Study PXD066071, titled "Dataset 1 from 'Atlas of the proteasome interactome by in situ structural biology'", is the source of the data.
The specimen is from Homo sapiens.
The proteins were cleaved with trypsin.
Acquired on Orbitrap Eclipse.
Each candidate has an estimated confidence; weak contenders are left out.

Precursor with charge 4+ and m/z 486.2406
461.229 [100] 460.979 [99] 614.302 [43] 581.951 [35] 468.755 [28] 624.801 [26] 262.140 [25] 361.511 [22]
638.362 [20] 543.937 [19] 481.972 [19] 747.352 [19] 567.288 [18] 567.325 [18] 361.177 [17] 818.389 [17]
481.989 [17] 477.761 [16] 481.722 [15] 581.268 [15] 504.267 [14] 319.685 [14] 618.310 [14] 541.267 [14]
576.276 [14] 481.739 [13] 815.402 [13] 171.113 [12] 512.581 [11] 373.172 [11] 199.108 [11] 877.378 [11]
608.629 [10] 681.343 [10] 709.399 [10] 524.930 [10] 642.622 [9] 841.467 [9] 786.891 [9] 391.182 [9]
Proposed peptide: TPNGPNIDKKEEDLEDK (prob. 99%)
Mods: none | Calculated monoisotopic mass: 1940.9327 Da | Mass error: +0.3 ppm | Intensity explained: 64% | Backbone bonds with an ion: 11 of 16 | Protein's organism: Homo sapiens | Measured neutral mass: 1940.933 Da | Order not fixed by the main ion series: P5-N6, E11-D13, D16-K17
Fragment ions: a2 (171.113); b2 (199.108); y2 (262.140); y3-H2O (373.172); y3 (391.182); y16^4 (460.979); y16^4 13C (461.229); precursor-H2O^4 (481.739); precursor-NH3^4 (481.989); y4 (504.267); y13^3 (524.930); y14^3 (543.937); y9^2 (567.288); b6 (581.268); y15^3 (581.951); y16^3 (614.302); y10^2 (624.801); y11^2 (681.343); y13^2 (786.891); y14^2 (815.402); y7 (877.378)